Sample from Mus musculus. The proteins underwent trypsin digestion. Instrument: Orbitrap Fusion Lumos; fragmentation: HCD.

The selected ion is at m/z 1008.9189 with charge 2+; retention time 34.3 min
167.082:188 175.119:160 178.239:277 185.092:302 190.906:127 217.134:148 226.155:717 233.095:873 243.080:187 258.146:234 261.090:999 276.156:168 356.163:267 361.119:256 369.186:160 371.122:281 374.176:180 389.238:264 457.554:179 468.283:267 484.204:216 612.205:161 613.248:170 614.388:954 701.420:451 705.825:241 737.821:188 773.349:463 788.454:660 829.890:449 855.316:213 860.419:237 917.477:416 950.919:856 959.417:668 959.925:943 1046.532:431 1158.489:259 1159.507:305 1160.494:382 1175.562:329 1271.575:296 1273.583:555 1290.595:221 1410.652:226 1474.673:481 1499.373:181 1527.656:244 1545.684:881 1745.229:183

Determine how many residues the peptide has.
Peptide length = 17 residues.

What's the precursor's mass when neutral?
Mass (neutral) 2015.823 Da, computed as (m/z − 1.00728) × 2.

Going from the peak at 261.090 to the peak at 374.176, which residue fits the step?
The match is leucine or isoleucine (L/I): gap 113.086, residue mass 113.084.

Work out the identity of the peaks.
167.08 is int(SP-H2O), 185.09 is int(SP), 226.16 is int(PK), 233.10 is a2, 243.08 is b2-H2O, 258.15 is y2-H2O, 261.09 is b2, 276.16 is y2, 356.16 is b3-H2O, 374.18 is b3, 389.24 is y3, 468.28 is int(PKIE), 612.21 is b5, 614.39 is y5, 701.42 is y6, 737.82 is y13-H3PO4^2, 773.35 is y14-H3PO4^2, 788.45 is y7, 829.89 is y15-H3PO4^2, 917.48 is y8, 959.93 is prec-H3PO4^2, 1046.53 is y9, 1175.56 is y10, 1273.58 is y11-NH3, 1290.60 is y11, 1474.67 is y13-H3PO4, 1545.68 is y14-H3PO4

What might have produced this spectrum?
1) EMLAS(ph)DDEEESSPKIEK | 99%

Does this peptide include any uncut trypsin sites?
The enzyme failed to cut after K14, giving a count of 1.

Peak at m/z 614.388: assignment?
The ion observed at m/z 614.388 is y5. It represents the last 5 residues (PKIEK), charge 1+.

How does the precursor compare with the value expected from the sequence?
The expected m/z is 1008.9214, making the error -2.5 ppm.

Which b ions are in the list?
b2, b3 and b5.